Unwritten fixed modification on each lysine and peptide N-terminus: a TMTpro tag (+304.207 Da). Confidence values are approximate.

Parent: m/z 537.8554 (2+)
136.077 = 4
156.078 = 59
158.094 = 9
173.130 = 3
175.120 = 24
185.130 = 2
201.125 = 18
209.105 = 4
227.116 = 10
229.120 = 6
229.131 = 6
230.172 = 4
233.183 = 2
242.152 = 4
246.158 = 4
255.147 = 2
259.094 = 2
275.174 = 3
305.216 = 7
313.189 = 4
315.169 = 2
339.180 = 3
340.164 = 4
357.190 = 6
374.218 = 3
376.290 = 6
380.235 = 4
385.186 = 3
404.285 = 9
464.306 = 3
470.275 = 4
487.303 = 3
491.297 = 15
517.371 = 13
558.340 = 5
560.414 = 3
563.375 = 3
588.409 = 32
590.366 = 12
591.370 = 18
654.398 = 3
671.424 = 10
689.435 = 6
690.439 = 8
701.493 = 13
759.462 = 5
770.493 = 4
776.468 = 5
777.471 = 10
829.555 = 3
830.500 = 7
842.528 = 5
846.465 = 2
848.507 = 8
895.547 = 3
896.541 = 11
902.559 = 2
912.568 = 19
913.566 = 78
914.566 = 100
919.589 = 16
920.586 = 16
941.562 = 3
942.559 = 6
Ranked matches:
* VLAIQAR (probable, 85%)
* VLALQAR (outside chance, 10%)
Mass alone cannot separate the I and L versions.
PTMs: only the fixed ones
Mass error: +7.5 ppm
Explained intensity: 25%
Bond coverage: 6 of 6
Measured neutral mass: 1073.696 Da
Order not shown by the fragments: none
Assignments, taking the likeliest candidate: 158.094 -> y1-NH3 | 175.120 -> y1 | 229.131 -> y2-NH3 | 246.158 -> y2 | 305.216 -> cleaved tag | 313.189 -> int. AIQ | 357.190 -> y3-NH3 | 374.218 -> y3 | 376.290 -> a1 | 404.285 -> b1 | 470.275 -> y4-NH3 | 487.303 -> y4 | 517.371 -> b2 | 558.340 -> y5 | 560.414 -> a3 | 588.409 -> b3 | 654.398 -> y6-NH3 | 671.424 -> y6 | 701.493 -> b4 | 829.555 -> b5

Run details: Biological source: Mus musculus. The sample: run type: fraction series; material: hippocampus; fraction: 7. The peptides come from proteins digested with trypsin. Acquisition: HCD on Orbitrap Exploris 480.